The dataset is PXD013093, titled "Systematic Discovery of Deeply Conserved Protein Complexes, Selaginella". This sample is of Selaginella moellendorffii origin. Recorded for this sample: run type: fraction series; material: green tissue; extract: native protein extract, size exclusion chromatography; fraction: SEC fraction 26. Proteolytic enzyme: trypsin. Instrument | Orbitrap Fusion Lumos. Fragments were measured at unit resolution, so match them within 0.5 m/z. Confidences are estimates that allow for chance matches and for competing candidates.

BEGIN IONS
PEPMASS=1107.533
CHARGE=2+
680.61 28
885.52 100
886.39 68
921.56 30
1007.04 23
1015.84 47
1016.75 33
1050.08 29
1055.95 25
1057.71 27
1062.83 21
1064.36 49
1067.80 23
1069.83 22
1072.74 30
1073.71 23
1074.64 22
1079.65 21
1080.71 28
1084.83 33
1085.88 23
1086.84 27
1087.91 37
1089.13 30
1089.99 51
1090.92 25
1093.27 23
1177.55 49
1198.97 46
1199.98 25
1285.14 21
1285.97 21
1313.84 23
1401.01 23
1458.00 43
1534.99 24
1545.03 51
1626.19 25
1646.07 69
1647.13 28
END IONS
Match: SPPSSITSGSDGGYQLSLFEGK [99%]
Calculated monoisotopic mass: 2213.0488 Da
Bond coverage: 10 of 21
Order not fixed by the main ion series: P3-I6, Y14-L16, S17-K22
Assigned peaks: 1646.07 y16; 1545.03 y15; 1064.36 y21 2+; 1015.84 y20 2+; 1198.97 y11; 1458.00 y14; 1084.83 y9; 1647.13 y16 iso1; 680.61 y6; 1199.98 y11 iso1; 1534.99 b16; 1085.88 y9 iso1; 1401.01 y13; 1067.80 y9-NH3; 1313.84 y12